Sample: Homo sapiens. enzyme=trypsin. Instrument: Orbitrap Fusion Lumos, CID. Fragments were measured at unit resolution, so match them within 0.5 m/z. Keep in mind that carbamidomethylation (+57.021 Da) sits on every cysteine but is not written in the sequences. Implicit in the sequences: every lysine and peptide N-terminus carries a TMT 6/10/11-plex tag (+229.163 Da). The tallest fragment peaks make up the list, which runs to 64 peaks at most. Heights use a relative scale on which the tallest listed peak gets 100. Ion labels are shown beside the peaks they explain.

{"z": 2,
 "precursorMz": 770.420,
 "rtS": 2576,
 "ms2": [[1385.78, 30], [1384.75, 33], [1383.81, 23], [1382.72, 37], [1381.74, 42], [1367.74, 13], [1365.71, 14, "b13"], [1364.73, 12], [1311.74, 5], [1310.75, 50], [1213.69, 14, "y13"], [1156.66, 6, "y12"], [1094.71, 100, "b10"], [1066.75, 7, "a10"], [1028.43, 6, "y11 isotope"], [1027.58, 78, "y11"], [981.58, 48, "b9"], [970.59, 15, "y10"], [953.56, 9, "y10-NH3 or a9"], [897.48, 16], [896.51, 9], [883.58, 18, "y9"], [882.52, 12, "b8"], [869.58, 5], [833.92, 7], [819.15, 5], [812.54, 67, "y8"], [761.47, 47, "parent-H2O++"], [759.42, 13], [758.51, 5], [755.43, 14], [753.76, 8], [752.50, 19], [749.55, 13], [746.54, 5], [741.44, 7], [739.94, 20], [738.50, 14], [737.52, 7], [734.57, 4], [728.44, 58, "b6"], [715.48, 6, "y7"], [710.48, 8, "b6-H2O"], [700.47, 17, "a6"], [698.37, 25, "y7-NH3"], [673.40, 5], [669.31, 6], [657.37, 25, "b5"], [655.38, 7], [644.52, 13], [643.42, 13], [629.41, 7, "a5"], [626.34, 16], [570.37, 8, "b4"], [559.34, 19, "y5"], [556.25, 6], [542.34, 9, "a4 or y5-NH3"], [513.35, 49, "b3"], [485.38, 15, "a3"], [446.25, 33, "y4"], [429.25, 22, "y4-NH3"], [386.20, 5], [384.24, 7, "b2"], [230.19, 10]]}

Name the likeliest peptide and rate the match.
PGEGSAPGVLPSSR, probability 99%

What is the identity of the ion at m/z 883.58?
Ion y9 is the peak at m/z 883.58: the last 9 residues (APGVLPSSR), charge 1+.